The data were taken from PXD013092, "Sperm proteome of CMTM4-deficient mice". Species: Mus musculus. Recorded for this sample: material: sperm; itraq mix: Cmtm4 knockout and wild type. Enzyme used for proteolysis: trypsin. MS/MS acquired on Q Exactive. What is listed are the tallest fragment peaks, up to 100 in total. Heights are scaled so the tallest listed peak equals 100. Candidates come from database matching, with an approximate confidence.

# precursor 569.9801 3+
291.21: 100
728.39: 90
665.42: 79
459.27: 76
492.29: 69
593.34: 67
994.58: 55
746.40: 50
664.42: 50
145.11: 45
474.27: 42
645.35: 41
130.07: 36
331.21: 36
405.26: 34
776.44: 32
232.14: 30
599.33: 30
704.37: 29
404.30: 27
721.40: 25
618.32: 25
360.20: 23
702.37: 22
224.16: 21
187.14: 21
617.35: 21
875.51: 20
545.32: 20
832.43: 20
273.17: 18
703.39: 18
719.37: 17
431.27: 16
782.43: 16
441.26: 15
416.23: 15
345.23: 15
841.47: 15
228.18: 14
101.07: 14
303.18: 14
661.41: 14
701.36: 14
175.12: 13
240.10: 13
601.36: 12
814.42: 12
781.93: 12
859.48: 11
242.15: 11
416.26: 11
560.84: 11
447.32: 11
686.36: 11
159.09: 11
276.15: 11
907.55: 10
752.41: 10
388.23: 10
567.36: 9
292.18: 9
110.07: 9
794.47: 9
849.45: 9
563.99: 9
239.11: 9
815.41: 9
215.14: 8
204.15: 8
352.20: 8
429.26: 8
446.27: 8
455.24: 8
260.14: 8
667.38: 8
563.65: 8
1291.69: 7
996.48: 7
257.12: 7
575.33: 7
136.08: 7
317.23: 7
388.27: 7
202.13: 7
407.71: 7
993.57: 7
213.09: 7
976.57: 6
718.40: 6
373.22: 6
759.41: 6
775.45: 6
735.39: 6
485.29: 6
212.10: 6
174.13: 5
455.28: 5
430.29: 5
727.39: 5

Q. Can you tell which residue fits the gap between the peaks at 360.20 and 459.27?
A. The gap equals 99.07 and corresponds to valine (V), which has a residue mass of 99.07.

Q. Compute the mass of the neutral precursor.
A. With 1.00728 as the proton mass, (m/z − 1.00728) × 3 = 1706.918 Da.

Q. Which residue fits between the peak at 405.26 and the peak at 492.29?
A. The distance between the peaks is 87.03, which fits the residue mass of serine (S), 87.03.

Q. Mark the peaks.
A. 291.21 is y1, 405.26 is y2, 492.29 is y3, 593.34 is y4, 721.40 is y5, 849.45 is y6, 273.17 is b1, 360.20 is b2, 459.27 is b3, 645.35 is b4, 746.40 is b5, 859.48 is b6, 388.23 is y2-NH3, 575.33 is y4-H2O, 703.39 is y5-H2O, 704.37 is y5-NH3, 352.20 is y5-H2O++, 832.43 is y6-NH3, 416.23 is y6-H2O++, 441.26 is b3-H2O, 728.39 is b5-H2O, 841.47 is b6-H2O, 431.27 is a3, 617.35 is a4, 718.40 is a5, 187.14 is internal TL-CO, 215.14 is internal TL, 242.15 is internal LQ, 257.12 is internal QQ, 101.07 is imm Q, 159.09 is imm W, 145.11 is intact tag

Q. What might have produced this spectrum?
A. [+144.1021]-QSVWTLQQTSNK[+144.1021] [99%]

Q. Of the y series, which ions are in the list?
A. y1, y2, y3, y4, y5 and y6.

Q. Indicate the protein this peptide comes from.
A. Prominin-1 (Prom1, O54990), residues 699 to 710.

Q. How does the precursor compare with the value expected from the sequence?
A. m/z calculated: 569.9804. Resulting error: -0.6 ppm.